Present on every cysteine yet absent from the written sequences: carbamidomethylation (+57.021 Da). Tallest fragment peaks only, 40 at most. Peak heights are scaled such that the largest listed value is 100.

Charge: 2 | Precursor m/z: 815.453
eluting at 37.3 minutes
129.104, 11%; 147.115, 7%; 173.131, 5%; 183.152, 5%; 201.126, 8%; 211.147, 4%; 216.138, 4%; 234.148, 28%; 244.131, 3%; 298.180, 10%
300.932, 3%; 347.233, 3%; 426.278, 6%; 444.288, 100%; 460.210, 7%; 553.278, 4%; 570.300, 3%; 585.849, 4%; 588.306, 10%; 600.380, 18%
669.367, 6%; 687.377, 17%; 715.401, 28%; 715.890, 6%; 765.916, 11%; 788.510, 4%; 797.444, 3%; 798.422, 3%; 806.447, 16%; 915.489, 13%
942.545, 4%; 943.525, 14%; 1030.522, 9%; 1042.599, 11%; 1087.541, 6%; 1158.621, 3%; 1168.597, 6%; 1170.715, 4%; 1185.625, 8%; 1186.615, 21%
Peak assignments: 147.115 is y1 +K; 234.148 is y2 +S; 347.233 is y3 +L; 444.288 is y4 +P; 600.380 is y6 +GV; 715.401 is y7 +N[Deamidated]; 943.525 is y9 +EV; 1042.599 is y10 +V; 585.849 is y11++ +K; 765.916 is y15++; 201.126 is b2 +VT; 460.210 is b5 +GSD; 588.306 is b6 +K; 687.377 is b7 +V; 915.489 is b9 +EV; 1030.522 is b10 +N[Deamidated]; 1087.541 is b11 +G; 1186.615 is b12 +V; 129.104 is y1-H2O; 216.138 is y2-H2O; 426.278 is y4-H2O; 797.444 is y8-NH3; 570.300 is b6-H2O; 669.367 is b7-H2O; 1168.597 is b12-H2O; 173.131 is a2; 1158.621 is a12; 806.447 is p-H2O++; 183.152 is int. PL-CO; 211.147 is int. PL; 244.131 is int. DK; 298.180 is int. PLS
Proposed peptide: VTGSDKVEVN[Deamidated]GVPLSK
P(correct): 0.99
Matched intensity: 92%; Cleavages seen: 12 of 15; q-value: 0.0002; From protein: Pseudouridine synthase (rluB, A0A1D2LJ05); Position in protein: 42-57; Species: Brochothrix thermosphacta; Precursor neutral mass: 1628.891 Da; Order not shown by the fragments: G3-D5, E8-V9

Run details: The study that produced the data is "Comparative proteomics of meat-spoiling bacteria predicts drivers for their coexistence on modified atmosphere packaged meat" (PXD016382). Conditions of this sample: material: bacterial cells; medium: meat simulation medium; time: exponential growth phase. Proteins were subjected to digestion with trypsin. The spectra come from Q Exactive HF-X, and fragmentation was by HCD.